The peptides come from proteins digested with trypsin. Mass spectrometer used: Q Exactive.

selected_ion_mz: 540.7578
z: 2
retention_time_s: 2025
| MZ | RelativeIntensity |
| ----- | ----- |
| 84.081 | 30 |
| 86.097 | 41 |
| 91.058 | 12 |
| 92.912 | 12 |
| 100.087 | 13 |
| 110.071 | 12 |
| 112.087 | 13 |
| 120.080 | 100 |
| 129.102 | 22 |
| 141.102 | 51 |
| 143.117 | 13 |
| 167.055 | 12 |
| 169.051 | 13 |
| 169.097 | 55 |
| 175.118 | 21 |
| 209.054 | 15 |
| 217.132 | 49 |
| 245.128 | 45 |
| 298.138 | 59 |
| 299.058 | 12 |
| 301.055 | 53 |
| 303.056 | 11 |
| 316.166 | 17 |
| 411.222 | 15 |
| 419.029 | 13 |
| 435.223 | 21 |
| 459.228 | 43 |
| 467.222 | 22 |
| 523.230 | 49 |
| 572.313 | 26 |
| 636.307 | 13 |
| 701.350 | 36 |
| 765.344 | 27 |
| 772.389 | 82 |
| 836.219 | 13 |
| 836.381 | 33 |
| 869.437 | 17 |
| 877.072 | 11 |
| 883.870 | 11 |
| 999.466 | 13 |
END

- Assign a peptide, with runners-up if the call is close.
  FPAELSGGM[Oxidation]R, secure, 99%

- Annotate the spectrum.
  86.097 (imm. L/I) | 112.087 (imm. R-NH3) | 120.080 (imm. F) | 175.118 (y1) | 217.132 (a2) | 245.128 (b2) | 298.138 (internal PAE) | 316.166 (b3) | 411.222 (internal PAEL) | 435.223 (y9-CH4SO^2+) | 459.228 (y5-CH4SO) | 467.222 (y9^2+) | 523.230 (y5) | 572.313 (y6-CH4SO) | 636.307 (y6) | 701.350 (y7-CH4SO) | 765.344 (y7) | 772.389 (y8-CH4SO) | 836.381 (y8) | 869.437 (y9-CH4SO)

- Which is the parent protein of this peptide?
  Toluene transporter subunit: ATP-binding component of ABC superfamily (yrbF, A0A0K2G874), residues 134 to 143.

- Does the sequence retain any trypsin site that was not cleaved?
  No missed sites.

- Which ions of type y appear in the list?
  y1, y5, y6, y7, y8 and y9.